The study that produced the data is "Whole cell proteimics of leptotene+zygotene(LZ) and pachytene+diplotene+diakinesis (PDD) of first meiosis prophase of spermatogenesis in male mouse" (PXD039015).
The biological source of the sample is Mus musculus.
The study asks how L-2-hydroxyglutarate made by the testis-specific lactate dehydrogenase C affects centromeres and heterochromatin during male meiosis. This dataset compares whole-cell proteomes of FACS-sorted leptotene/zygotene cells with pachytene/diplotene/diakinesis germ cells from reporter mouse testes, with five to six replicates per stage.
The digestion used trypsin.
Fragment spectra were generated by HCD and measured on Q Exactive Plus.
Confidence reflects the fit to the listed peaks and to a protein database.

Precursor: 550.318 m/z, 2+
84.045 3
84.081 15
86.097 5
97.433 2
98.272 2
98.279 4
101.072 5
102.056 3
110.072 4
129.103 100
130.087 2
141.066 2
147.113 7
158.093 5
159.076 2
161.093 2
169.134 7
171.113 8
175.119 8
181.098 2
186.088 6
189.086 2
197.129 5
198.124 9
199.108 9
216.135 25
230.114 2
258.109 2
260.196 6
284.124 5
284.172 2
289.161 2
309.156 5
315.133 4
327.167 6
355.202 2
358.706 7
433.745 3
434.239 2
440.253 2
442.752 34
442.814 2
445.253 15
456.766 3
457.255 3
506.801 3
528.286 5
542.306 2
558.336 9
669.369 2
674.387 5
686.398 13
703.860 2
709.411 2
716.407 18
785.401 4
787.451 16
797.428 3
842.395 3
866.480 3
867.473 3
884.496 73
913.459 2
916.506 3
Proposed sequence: SKPTQIGVNR (near certain)
PTMs: none
Calculated monoisotopic mass: 1098.6146 Da
Bonds covered: 8 of 9
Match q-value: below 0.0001
Peak labels:
84.045 3 imm. Q-NH3
84.081 15 imm. K-NH3
86.097 5 imm. L/I
97.433 2 n/a
98.272 2 n/a
98.279 4 n/a
101.072 5 imm. Q
102.056 3 n/a
110.072 4 n/a
129.103 100 n/a
130.087 2 n/a
141.066 2 n/a
147.113 7 n/a
158.093 5 y1-NH3+
159.076 2 n/a
161.093 2 n/a
169.134 7 n/a
171.113 8 internal IG
175.119 8 y1+
181.098 2 n/a
186.088 6 n/a
189.086 2 n/a
197.129 5 n/a
198.124 9 b2-H2O+
199.108 9 b2-NH3+
216.135 25 b2+
230.114 2 internal TQ
258.109 2 n/a
260.196 6 n/a
284.124 5 n/a
284.172 2 n/a
289.161 2 y2+
309.156 5 internal PTQ-H2O
315.133 4 n/a
327.167 6 internal PTQ
355.202 2 n/a
358.706 7 n/a
433.745 3 y8-H2O++
434.239 2 y8-NH3++
440.253 2 internal PTQI
442.752 34 y8++
442.814 2 n/a
445.253 15 y4+
456.766 3 n/a
457.255 3 n/a
506.801 3 y9++
528.286 5 n/a
542.306 2 n/a
558.336 9 y5+
669.369 2 y6-NH3+
674.387 5 n/a
686.398 13 y6+
703.860 2 n/a
709.411 2 n/a
716.407 18 n/a
785.401 4 n/a
787.451 16 y7+
797.428 3 n/a
842.395 3 n/a
866.480 3 y8-H2O+
867.473 3 y8-NH3+
884.496 73 y8+
913.459 2 n/a
916.506 3 n/a